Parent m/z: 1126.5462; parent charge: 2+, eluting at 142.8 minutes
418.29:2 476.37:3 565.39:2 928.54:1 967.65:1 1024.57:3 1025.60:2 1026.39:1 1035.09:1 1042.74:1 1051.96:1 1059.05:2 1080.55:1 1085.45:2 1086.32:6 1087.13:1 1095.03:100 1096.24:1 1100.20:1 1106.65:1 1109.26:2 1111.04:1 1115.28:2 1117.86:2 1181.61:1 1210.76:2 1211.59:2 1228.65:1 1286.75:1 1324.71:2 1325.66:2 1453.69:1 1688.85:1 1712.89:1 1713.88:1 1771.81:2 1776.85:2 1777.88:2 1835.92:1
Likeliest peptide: [TMTpro]-LFSM[Oxidation]ENWGGATFDVAMR (90%)
PTMs: a TMTpro tag on the N-terminus and oxidation on M4
Chemical formula: C94[13C]7H151N23[15N]2O29S2
Calculated monoisotopic mass: 2251.0727 Da
Intensity explained: 4%
Protein match: Pyruvate carboxylase, mitochondrial (PC, P11498)
Protein positions: 601-617
Protein's organism: Homo sapiens
Precursor neutral mass: 2251.078 Da
Residues the ladder does not order: S3-D13, V14-R17
Peak labels:
476.37,y4
418.29,b1
565.39,b2

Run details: Source species: Homo sapiens. Digested with trypsin. Instrument used: Orbitrap Fusion. Fragmentation used: CID. Fragment tolerance: 0.5 m/z.